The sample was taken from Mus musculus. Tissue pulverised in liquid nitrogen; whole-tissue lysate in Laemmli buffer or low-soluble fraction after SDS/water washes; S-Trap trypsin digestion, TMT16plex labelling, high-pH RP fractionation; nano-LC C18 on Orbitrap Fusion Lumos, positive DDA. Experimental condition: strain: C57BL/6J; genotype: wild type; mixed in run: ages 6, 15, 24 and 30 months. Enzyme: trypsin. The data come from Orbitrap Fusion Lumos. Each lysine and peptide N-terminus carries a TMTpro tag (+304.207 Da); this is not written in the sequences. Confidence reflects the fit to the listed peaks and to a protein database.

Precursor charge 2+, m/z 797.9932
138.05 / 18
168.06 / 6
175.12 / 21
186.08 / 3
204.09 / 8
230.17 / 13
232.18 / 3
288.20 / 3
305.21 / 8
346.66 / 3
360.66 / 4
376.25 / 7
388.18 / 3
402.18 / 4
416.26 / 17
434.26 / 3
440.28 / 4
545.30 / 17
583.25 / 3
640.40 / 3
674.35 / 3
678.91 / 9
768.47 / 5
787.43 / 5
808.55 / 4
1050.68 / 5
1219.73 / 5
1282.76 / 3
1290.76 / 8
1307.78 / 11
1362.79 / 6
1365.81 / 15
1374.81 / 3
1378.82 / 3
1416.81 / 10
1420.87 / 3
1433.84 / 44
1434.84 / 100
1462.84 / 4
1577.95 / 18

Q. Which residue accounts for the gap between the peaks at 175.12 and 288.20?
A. The two peaks differ by 113.08; this matches leucine or isoleucine (L/I), residue mass 113.08.

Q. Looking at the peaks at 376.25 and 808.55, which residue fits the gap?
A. The separation is 432.30, consistent with lysine (K) with a TMTpro tag at residue mass 432.30.

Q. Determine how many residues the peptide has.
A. 8 residues.

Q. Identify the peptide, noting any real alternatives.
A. AKLEEQLR - 99%

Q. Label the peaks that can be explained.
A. 175.12 is y1, 545.30 is y4, 416.26 is y3, 1307.78 is b6, 305.21 is whole tag, 1290.76 is b6-NH3, 376.25 is b1, 1050.68 is b4, 1219.73 is y7, 787.43 is y6, 808.55 is b2, 1420.87 is b7, 288.20 is y2, 674.35 is y5